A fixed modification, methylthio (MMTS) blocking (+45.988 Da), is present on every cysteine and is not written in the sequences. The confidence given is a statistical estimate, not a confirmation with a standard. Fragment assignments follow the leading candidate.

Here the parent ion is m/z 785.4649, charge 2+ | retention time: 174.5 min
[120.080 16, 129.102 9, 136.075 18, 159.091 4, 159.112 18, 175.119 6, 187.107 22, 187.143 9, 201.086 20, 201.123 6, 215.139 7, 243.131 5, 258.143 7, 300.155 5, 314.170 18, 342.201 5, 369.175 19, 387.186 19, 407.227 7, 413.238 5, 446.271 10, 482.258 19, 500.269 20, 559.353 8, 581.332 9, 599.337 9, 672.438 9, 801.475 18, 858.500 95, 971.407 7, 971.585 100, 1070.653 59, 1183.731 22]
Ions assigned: [(971.585, "y9"), (858.500, "y8"), (1070.653, "y10"), (1183.731, "y11"), (187.107, "b2"), (201.086, "int AE"), (500.269, "b5"), (387.186, "b4"), (369.175, "b4-18"), (482.258, "b5-18"), (801.475, "y7"), (159.112, "a2"), (314.170, "int AEL"), (446.271, "y4"), (581.332, "b6-18"), (599.337, "b6"), (672.438, "y6"), (559.353, "y5"), (258.143, "b3"), (215.139, "int EL-28"), (201.123, "int IS"), (175.119, "y1"), (243.131, "int EL"), (413.238, "int VAEL"), (300.155, "int VAE"), (342.201, "int ELV")]
Suggested sequence: SVAELVIGEIISLAR
Probability: 99%
Other candidates: none
Formula: C70H124N18O22 | Explained intensity: 89% | Cleavages seen: 11 of 14 | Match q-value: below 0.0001 | Precursor neutral mass: 1568.915 Da | Residues the ladder does not order: S1-V2, S12-A14

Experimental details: Taxon: Saccharomyces cerevisiae. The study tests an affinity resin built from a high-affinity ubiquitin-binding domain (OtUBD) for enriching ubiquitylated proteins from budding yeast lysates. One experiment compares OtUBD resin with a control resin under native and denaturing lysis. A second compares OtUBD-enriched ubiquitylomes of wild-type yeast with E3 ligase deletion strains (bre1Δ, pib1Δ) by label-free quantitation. Recorded for this sample: material: whole cell lysate, affinity pulldown eluate; medium: YPD; time: mid-exponential phase. The protease here was trypsin. Spectrometer: Q Exactive.